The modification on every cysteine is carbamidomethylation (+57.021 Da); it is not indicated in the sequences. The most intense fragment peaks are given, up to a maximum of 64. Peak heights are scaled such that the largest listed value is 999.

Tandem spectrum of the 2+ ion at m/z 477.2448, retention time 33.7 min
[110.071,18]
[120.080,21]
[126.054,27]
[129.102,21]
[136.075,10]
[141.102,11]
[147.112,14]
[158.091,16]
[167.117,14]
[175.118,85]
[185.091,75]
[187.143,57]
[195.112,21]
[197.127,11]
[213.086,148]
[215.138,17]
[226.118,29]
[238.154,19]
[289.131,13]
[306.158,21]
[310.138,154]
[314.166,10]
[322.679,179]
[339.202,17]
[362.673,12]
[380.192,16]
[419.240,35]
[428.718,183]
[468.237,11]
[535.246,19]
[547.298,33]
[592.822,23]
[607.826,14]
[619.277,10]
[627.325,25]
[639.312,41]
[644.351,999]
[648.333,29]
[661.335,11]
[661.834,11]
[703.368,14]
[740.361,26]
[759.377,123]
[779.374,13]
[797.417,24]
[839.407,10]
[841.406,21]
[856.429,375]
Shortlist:
1. PPDPQLMR | 99%
PTMs: none
Calculated mass: 952.4800 Da
Precursor error: -5.2 ppm
Bonds covered: 7 of 7
From protein: Pre-B-cell leukemia transcription factor 3 (PBX3, P40426)
Organism: Homo sapiens
Order not shown by the fragments: none
Labelled peaks:
- 644.351: y5
- 856.429: y7
- 428.718: y7^2
- 322.679: y5^2
- 310.138: b3
- 213.086: int(PD)
- 759.377: y6
- 175.118: y1
- 185.091: int(PD-CO)
- 419.240: y3
- 547.298: y4
- 226.118: int(PQ)
- 648.333: b6
- 627.325: y5-NH3
- 306.158: y2
- 195.112: b2
- 535.246: b5
- 339.202: int(PQL)
- 158.091: y1-NH3
- 380.192: y6^2
- 167.117: a2
- 779.374: b7
- 289.131: y2-NH3
- 468.237: precursor-H2O^2
- 839.407: y7-NH3
- 314.166: y5-NH3^2

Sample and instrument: The sample derives from Homo sapiens. Fragmentation was done with HCD.